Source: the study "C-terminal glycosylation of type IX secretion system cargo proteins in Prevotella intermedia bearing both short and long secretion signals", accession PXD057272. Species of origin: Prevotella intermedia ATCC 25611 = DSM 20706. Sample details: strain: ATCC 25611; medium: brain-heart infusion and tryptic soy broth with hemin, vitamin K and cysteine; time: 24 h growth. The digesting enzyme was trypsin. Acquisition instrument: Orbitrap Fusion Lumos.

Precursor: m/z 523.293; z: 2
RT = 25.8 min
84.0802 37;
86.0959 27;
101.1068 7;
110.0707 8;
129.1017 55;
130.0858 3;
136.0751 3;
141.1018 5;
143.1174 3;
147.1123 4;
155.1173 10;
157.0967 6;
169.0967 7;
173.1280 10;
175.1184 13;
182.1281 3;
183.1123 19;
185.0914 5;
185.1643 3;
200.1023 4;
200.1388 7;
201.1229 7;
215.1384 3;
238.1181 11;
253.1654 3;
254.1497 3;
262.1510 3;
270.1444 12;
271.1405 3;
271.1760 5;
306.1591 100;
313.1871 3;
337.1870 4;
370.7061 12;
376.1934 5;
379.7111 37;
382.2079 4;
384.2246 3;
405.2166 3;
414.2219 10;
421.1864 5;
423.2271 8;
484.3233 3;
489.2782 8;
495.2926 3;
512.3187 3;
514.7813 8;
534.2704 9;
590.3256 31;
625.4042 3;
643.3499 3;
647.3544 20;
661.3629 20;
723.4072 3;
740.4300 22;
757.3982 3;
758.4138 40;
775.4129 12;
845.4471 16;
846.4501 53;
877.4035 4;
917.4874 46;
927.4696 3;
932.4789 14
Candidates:
1. KAAQLIDMR (very strong)
Mods: none; Formula: C44H80N14O13S; Bond coverage: 8 of 8; Measured neutral mass: 1044.571 Da; Order taken from the database: none
Fragment ions: {"175.1184": "y1", "306.1591": "y2", "421.1864": "y3", "534.2704": "y4", "647.3544": "y5", "775.4129": "y6", "846.4501": "y7", "917.4874": "y8", "200.1388": "b2", "271.1760": "b3", "512.3187": "b5", "625.4042": "b6", "740.4300": "b7", "757.3982": "y6-18", "182.1281": "b2-18", "183.1123": "b2-17", "253.1654": "b3-18", "254.1497": "b3-17", "382.2079": "b4-17", "495.2926": "b5-17", "723.4072": "b7-17", "101.1068": "a1", "484.3233": "a5", "514.7813": "parent-17^2", "200.1023": "internal AQ", "271.1405": "internal AAQ", "313.1871": "internal AQL", "384.2246": "internal AAQL", "84.0802": "immonium K-17", "86.0959": "immonium L/I"}
Likely co-fragmented peptide: LSSPATLNSR [z=2] - b2 201.1229, y2 262.1510, y3 376.1934, y4 489.2782, y5 590.3256, y6 661.3629, y7 758.4138, y8 845.4471, y9 932.4789